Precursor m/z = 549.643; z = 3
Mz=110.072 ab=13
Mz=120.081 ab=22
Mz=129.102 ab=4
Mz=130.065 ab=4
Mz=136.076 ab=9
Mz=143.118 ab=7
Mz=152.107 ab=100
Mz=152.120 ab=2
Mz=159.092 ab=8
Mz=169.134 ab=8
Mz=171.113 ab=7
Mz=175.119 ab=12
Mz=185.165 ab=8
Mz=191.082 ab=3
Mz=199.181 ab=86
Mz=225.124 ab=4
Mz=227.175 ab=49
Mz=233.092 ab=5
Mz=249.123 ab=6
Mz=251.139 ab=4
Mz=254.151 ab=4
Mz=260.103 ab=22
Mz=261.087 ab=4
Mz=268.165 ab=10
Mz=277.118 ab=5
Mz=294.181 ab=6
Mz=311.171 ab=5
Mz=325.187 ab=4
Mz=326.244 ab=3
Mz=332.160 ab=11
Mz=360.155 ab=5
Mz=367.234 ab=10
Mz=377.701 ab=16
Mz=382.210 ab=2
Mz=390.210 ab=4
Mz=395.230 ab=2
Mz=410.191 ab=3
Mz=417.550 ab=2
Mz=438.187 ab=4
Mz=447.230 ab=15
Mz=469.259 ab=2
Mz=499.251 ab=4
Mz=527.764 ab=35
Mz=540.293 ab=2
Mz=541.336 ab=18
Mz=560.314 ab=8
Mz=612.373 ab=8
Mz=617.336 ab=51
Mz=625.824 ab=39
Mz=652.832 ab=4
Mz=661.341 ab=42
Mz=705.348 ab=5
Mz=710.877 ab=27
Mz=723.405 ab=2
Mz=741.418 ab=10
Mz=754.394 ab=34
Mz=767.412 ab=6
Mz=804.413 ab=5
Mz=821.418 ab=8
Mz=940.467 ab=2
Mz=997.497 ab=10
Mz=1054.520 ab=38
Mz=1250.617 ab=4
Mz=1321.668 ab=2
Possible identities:
#1 LLVAK[+68.0262]GGWHGLGNTR, probability 99%
Mods: crotonylation on K5; Share of listed intensity explained: 65%; Cleavages seen: 13 of 14; Source protein: GTPase Obg (obg, Q8X9K7); Position in protein: 115-129; Order not fixed by the main ion series: N13-T14
Fragment assignments:
175.119 → y1
390.210 → y3
447.230 → y4
560.314 → y5
617.336 → y6
754.394 → y7
377.701 → y7²⁺
940.467 → y8
997.497 → y9
499.251 → y9²⁺
1054.520 → y10
527.764 → y10²⁺
625.824 → y11²⁺
1321.668 → y12
661.341 → y12²⁺
710.877 → y13²⁺
767.412 → y14²⁺
227.175 → b2
326.244 → b3
652.832 → y12-NH3²⁺
199.181 → a2
143.118 → internal VA-CO
171.113 → internal VA
254.151 → internal K[+68.0262]G
268.165 → internal AK[+68.0262]
311.171 → internal K[+68.0262]GG
325.187 → internal AK[+68.0262]G
367.234 → internal VAK[+68.0262]
382.210 → internal AK[+68.0262]GG
438.187 → internal GGWH
110.072 → immonium H
159.092 → immonium W

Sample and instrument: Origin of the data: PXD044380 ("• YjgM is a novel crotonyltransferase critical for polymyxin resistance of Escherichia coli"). This one is from Escherichia coli. Sample conditions: material: whole-cell protein; genotype: wild type; extract: crotonyl-lysine peptide enrichment. The enzyme used for digestion was trypsin. Data were collected with HCD fragmentation on Q Exactive.